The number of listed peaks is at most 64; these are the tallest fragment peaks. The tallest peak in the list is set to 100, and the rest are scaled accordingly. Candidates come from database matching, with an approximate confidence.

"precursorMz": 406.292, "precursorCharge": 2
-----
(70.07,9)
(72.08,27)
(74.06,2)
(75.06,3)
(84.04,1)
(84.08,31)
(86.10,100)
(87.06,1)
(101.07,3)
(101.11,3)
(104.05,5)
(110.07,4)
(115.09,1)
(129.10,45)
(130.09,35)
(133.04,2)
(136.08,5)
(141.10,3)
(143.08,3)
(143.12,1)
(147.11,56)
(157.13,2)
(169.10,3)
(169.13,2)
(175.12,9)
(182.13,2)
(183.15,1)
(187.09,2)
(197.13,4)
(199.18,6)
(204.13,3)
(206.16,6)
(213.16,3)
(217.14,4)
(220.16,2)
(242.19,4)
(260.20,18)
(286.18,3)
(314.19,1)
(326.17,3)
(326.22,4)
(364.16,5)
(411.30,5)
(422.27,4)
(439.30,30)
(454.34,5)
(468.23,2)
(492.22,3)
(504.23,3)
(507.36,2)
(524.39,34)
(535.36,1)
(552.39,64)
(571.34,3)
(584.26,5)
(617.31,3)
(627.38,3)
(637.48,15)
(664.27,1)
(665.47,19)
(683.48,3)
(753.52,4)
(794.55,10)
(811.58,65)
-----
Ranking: unidentified

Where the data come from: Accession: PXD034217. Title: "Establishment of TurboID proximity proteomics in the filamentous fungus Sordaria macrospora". In terms of species, the sample is from Sordaria macrospora. Recorded for this sample: material: mycelium; medium: Sordaria Westergaard's medium with 50 nM biotin and 40 mg/L arginine; time: 4 days growth; treatment: biotin boost 10 µM, 30 min; extract: biotin affinity purification (Strep-Tactin). Proteolysis was carried out with trypsin. The instrument used was Q Exactive HF. Peaks come from MaxQuant's processed lists, in which most multiply charged fragments are given as 1+.